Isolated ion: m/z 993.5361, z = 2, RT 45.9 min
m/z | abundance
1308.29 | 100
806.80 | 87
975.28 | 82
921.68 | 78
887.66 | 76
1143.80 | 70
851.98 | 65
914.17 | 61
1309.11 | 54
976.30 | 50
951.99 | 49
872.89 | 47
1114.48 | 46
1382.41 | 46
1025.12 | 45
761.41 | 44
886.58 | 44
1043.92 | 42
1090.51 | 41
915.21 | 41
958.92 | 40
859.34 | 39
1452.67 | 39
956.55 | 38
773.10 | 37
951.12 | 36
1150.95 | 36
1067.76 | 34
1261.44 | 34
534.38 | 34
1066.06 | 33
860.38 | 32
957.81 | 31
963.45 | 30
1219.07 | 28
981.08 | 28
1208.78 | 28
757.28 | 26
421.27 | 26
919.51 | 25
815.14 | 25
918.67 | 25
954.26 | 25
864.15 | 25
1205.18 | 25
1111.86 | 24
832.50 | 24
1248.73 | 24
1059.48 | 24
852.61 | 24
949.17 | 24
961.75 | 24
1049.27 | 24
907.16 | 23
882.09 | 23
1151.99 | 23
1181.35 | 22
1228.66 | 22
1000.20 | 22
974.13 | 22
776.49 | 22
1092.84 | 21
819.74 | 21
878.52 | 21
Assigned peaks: y3 +VFR = 421.27, y4 +I = 534.38, y6 +NI = 761.41, y8 +DV = 975.28, y9 +D = 1090.51, y15++ = 851.98, y16++ +A = 887.66, b14 = 1452.67, b9-H2O or y16-H2O++ = 878.52, y8 isotope = 976.30
Possible peptides:
1. VIAVGNNDIDDVNIIVFR | fairly confident, 90%
Elemental formula: C88H144N24O28 | Calculated monoisotopic mass: 1985.0582 Da | Error: -0.3 ppm | Share of listed intensity explained: 20% | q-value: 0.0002 | Protein match: Prealbumin-like fold domain-containing protein (LOC100053583, A0A3Q2HBL8) | Location: 1080-1097 | Protein's organism: Equus caballus | Precursor neutral mass: 1985.058 Da | Order not fixed by the main ion series: V1-I2, V4-I9, D11-V12, N13-I14, V16-R18

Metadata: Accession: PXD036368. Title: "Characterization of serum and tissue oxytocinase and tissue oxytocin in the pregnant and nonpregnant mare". Source species: Equus caballus. Protease for the digest: trypsin. The measurements were made on Orbitrap Fusion. Expect fragment mass errors of up to 0.5 m/z.